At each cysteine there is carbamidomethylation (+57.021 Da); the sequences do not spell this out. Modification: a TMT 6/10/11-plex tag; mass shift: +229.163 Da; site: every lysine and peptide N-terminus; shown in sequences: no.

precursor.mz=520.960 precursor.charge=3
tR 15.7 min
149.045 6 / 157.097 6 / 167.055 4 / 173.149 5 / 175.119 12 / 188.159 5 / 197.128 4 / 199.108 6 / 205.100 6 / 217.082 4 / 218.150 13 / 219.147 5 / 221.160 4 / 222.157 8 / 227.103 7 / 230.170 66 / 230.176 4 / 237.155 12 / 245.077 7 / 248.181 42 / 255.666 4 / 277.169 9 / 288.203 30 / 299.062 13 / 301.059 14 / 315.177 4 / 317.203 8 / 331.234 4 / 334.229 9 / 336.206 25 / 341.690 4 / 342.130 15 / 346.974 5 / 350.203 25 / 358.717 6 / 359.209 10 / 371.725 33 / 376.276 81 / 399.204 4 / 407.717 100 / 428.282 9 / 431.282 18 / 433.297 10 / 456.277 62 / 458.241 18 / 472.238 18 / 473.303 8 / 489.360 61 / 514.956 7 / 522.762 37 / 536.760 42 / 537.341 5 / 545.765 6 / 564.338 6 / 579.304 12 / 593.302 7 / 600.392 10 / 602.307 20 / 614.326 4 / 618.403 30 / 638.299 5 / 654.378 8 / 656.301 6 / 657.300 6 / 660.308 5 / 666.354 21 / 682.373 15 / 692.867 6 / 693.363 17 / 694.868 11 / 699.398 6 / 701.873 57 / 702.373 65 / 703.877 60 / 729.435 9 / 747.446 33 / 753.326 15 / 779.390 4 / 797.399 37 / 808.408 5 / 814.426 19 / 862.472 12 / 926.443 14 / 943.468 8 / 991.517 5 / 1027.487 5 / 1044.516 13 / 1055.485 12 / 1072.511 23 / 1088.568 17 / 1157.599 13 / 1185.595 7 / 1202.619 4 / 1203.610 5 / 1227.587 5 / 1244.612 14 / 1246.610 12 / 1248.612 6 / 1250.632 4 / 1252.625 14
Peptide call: SRPEDEELK [0.99]
PTMs: only the fixed ones
Calculated monoisotopic mass: 1559.8561 Da
Share of listed intensity explained: 52%
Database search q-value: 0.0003
Source protein: Acyl-CoA binding domain containing 7 (Acbd7, A0ABK0LD72)
Position in protein: 19-27
Measured neutral mass: 1559.858 Da
Order taken from the database: none
Annotated peaks:
| m/z | ion |
|---|---|
| 199.108 | int(PE-CO) |
| 217.082 | int(ED-CO) |
| 227.103 | int(PE) |
| 230.170 | whole tag |
| 237.155 | b2 2+ |
| 245.077 | int(ED) |
| 277.169 | b3-NH3 2+ |
| 317.203 | b1 |
| 341.690 | b4-NH3 2+ |
| 342.130 | int(PED) |
| 350.203 | b4 2+ |
| 376.276 | y1 |
| 399.204 | b5-NH3 2+ |
| 407.717 | b5 2+ |
| 456.277 | b2-NH3 |
| 472.238 | b6 2+ |
| 473.303 | b2 |
| 489.360 | y2 |
| 514.956 | precursor-H2O 3+ |
| 536.760 | b7 2+ |
| 593.302 | b8 2+ |
| 600.392 | y3-H2O |
| 614.326 | y8-NH3 2+ |
| 618.403 | y3 |
| 682.373 | b4-NH3 |
| 699.398 | b4 |
| 729.435 | y4-H2O |
| 747.446 | y4 |
| 797.399 | b5-NH3 |
| 814.426 | b5 |
| 862.472 | y5 |
| 926.443 | b6-NH3 |
| 943.468 | b6 |
| 991.517 | y6 |
| 1044.516 | a7 |
| 1055.485 | b7-NH3 |
| 1072.511 | b7 |
| 1088.568 | y7 |
| 1157.599 | a8 |
| 1185.595 | b8 |

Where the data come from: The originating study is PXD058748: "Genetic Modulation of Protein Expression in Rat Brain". The sample originates from Rattus norvegicus. Protease: trypsin. Acquisition details: instrument Orbitrap Fusion, fragmentation HCD.